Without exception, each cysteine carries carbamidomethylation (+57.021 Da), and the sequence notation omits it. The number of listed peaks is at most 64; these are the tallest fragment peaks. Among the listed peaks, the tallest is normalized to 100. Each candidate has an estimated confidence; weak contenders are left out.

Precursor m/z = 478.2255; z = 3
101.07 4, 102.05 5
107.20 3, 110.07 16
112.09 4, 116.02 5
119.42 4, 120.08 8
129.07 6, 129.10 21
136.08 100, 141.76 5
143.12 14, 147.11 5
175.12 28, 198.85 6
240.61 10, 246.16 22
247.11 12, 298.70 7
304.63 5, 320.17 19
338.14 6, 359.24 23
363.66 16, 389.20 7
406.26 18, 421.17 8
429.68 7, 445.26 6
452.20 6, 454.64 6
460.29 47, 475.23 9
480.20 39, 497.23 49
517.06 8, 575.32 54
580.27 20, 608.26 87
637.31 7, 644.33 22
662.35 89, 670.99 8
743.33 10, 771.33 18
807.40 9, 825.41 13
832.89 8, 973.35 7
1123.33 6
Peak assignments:
* 175.12 = y1
* 246.16 = y2
* 359.24 = y3
* 460.29 = y4
* 575.32 = y5
* 662.35 = y6
* 825.41 = y7
* 320.17 = b2
* 480.20 = b3
* 240.61 = b3++
* 608.26 = b4
* 304.63 = b4++
* 771.33 = b5
* 429.68 = b6++
* 644.33 = y6-H2O
* 807.40 = y7-H2O
* 421.17 = b6-NH3++
* 452.20 = a3
* 580.27 = a4
* 743.33 = a5
* 101.07 = imm(Q)
* 112.09 = imm(R-NH3)
* 136.08 = imm(Y)
Interpretation: RYCQYSDTLAR (confident)
PTMs: only the fixed ones
Monoisotopic mass: 1431.6565 Da
Error: -1.3 ppm
Explained intensity: 70%
Bonds covered: 9 of 10
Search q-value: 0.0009
From protein: Lysozyme-like protein 4 (LYZL4, Q96KX0)
Observed mass: 1431.655 Da
Peptide ends: one end was not made by the enzyme
Stretches of unproven order: R1-Y2

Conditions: Derived from Homo sapiens. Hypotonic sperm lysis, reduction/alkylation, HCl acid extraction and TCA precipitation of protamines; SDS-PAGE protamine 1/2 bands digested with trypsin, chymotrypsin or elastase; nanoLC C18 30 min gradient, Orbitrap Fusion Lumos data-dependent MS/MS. Sample details: material: sperm; extract: acid-extracted protamines, gel bands of protamine 1 and 2. Digestion was done with trypsin. The mass spectrometer used for acquisition was Orbitrap Fusion Lumos.